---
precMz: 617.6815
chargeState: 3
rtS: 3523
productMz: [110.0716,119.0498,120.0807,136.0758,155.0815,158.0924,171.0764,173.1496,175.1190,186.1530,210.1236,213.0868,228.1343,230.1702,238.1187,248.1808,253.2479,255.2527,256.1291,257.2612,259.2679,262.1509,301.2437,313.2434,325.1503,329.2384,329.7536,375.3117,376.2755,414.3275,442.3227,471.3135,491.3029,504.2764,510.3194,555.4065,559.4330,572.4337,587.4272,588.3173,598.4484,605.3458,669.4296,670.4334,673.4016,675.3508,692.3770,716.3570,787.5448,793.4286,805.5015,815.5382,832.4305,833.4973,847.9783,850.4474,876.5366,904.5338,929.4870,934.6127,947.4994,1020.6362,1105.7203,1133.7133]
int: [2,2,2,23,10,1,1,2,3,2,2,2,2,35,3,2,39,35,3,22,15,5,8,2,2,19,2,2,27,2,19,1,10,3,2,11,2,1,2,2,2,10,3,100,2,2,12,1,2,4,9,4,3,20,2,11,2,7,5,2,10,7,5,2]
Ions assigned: 376.2755 -> y1 | 491.3029 -> y2 | 605.3458 -> y3 | 692.3770 -> y4 | 793.4286 -> y5 | 850.4474 -> y6 | 947.4994 -> y7 | 329.2384 -> b1 | 442.3227 -> b2 | 555.4065 -> b3 | 670.4334 -> b4 | 833.4973 -> b5 | 904.5338 -> b6 | 588.3173 -> y3-NH3 | 675.3508 -> y4-NH3 | 832.4305 -> y6-H2O | 929.4870 -> y7-H2O | 301.2437 -> a1 | 414.3275 -> a2 | 805.5015 -> a5 | 876.5366 -> a6 | 155.0815 -> int(PG) | 238.1187 -> int(PGT-H2O) | 256.1291 -> int(PGT) | 136.0758 -> Imm-Y | 230.1702 -> intact tag
Likeliest peptide: [TMT6plex]-VLLDYAPGTSNDK[TMT6plex] 99%
Formula: C77[13C]8H137N17[15N]2O26 | Mass error: +1.9 ppm | Matched intensity: 66% | Peptide ends: one end was not made by the enzyme

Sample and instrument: Biological source: Lathyrus oleraceus subsp. oleraceus. Sample conditions: material: seed protein isolate. Peptides were generated by digestion with trypsin. Source instrument: Q Exactive.